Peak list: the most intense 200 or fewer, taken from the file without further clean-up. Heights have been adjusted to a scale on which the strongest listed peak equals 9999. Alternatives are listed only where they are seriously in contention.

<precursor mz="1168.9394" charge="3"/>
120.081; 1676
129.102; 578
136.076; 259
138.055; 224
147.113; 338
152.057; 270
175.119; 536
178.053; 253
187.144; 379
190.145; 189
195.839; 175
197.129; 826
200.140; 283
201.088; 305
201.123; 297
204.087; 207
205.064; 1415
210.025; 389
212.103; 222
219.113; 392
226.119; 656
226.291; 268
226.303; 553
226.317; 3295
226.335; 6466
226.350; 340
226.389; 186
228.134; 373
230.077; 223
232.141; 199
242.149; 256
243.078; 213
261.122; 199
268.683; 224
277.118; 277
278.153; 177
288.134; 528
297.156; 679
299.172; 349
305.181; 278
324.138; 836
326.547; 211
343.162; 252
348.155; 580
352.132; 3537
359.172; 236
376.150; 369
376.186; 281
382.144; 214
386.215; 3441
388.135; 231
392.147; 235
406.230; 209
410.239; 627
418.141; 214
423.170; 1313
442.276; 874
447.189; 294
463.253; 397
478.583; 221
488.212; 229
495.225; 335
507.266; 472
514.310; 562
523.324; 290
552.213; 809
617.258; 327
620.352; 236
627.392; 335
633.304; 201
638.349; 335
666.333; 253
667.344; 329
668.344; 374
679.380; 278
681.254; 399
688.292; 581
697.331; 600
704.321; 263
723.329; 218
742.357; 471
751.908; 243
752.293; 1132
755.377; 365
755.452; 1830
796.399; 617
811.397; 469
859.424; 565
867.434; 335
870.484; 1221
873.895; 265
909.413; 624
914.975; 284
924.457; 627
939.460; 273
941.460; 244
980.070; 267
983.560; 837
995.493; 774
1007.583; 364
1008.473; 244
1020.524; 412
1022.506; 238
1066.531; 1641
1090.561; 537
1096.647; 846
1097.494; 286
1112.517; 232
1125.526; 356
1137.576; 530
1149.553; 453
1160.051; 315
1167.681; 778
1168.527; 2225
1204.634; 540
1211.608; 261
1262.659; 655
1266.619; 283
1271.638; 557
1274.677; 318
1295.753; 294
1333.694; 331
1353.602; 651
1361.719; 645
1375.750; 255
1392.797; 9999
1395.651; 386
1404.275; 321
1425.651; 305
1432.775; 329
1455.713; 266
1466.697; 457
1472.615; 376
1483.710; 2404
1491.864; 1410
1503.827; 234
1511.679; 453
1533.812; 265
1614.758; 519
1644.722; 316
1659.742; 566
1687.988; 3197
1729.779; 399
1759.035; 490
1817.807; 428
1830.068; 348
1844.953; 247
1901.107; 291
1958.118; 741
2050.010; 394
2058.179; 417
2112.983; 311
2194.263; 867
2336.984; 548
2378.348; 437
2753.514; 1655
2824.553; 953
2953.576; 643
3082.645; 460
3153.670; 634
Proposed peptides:
1. M[+15.9949]GFAEEAPYDAIHVGAAAPVVPQALIDQLKPGGR: confident, 99%
Mods: oxidation on M1
Molecular formula: C157H246N42O47S
Precursor error: +2.6 ppm
Explained intensity: 52%
Bond coverage: 25 of 33
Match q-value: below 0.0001
Protein: Protein-L-isoaspartate(D-aspartate) O-methyltransferase (Pcmt1, P22062)
Taxon: Rattus norvegicus
Measured neutral mass: 3503.796 Da
Peaks accounted for: 120.081 [immonium F]; 136.076 [immonium Y]; 175.119 [y1]; 197.129 [PV internal]; 201.088 [AE internal]; 205.064 [b2]; 212.103 [PGG internal]; 219.113 [FA internal]; 226.119 [PQ internal]; 228.134 [VGA internal]; 232.141 [y2]; 242.149 [QL internal]; 261.122 [PY internal]; 288.134 [b3-CH4SO]; 297.156 [PQA internal]; 299.172 [VGAA internal]; 324.138 [a3]; 348.155 [FAE internal]; 352.132 [b3]; 359.172 [b4-CH4SO]; 376.150 [PYD internal]; 386.215 [y4]; 410.239 [PQAL internal]; 423.170 [b4]; 447.189 [APYD internal]; 488.212 [b5-CH4SO]; 514.310 [y5]; 523.324 [PQALI internal]; 552.213 [b5]; 617.258 [b6-CH4SO]; 627.392 [y6]; 638.349 [PQALID internal]; 681.254 [b6]; 688.292 [b7-CH4SO]; 697.331 [PYDAIH internal]; 752.293 [b7]; 755.452 [y7]; 870.484 [y8]; 873.895 [b17++]; 909.413 [b18++]; 983.560 [y9]; 1096.647 [y10]; 1295.753 [y12]; 1392.797 [y13]; 1404.275 [y28-NH3++]; 1491.864 [y14]; 1687.988 [y16]; 1759.035 [y17]; 1817.807 [b18]; 1830.068 [y18]; 1901.107 [y19]; 1958.118 [y20]; 2194.263 [y22]; 2378.348 [y24]; 2753.514 [y27]; 2824.553 [y28]; 2953.576 [y29]; 3082.645 [y30]; 3153.670 [y31]

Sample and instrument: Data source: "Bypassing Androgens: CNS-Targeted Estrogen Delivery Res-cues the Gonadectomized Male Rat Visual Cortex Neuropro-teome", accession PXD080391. Sample source (organism): Rattus norvegicus. Proteins were digested with trypsin. Recorded on Orbitrap Exploris 480.